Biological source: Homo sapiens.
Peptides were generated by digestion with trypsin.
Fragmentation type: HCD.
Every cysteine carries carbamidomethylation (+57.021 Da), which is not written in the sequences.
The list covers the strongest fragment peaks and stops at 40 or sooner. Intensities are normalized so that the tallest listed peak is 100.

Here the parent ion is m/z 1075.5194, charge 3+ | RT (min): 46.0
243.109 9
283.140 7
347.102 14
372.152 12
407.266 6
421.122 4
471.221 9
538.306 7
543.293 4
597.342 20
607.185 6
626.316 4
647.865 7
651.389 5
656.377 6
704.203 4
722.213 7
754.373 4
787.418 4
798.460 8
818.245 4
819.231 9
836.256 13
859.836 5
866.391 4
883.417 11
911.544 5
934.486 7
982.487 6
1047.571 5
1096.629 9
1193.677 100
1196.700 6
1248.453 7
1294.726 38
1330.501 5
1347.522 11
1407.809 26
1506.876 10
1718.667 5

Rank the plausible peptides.
GECMEDNPDSLVNQEVLTPGQLFLMFLK
Certainty: 99%

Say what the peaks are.
1193.677 [y10] | 1294.726 [y11] | 1407.809 [y12] | 597.342 [y10²⁺] | 347.102 [b3] | 836.256 [b7] | 372.152 [int(NQE)] | 1347.522 [b12] | 1506.876 [y13] | 471.221 [int(VNQE)] | 819.231 [b7-NH3] | 243.109 [int(NQ)] | 1096.629 [y9] | 798.460 [y6] | 283.140 [int(PGQ)] | 722.213 [b6] | 1248.453 [b11] | 647.865 [y11²⁺] | 538.306 [y4] | 407.266 [y3] | 607.185 [b5] | 656.377 [int(PGQLFL)] | 651.389 [y5] | 911.544 [y7] | 1330.501 [b12-NH3] | 1718.667 [b15] | 421.122 [int(ECM)] | 818.245 [b7-H2O] | 626.316 [int(PDSLVN)] | 704.203 [b6-H2O] | 543.293 [int(PGQLF)]

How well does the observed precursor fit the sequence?
The deviation from the calculated m/z of 1075.5153 is +3.8 ppm.

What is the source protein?
DNA-directed RNA polymerase I subunit RPA2 (POLR1B, Q9H9Y6), residues 359 to 386.

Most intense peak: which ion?
The ion y10 accounts for m/z 1193.677: the last 10 residues (PGQLFLMFLK), charge 1+.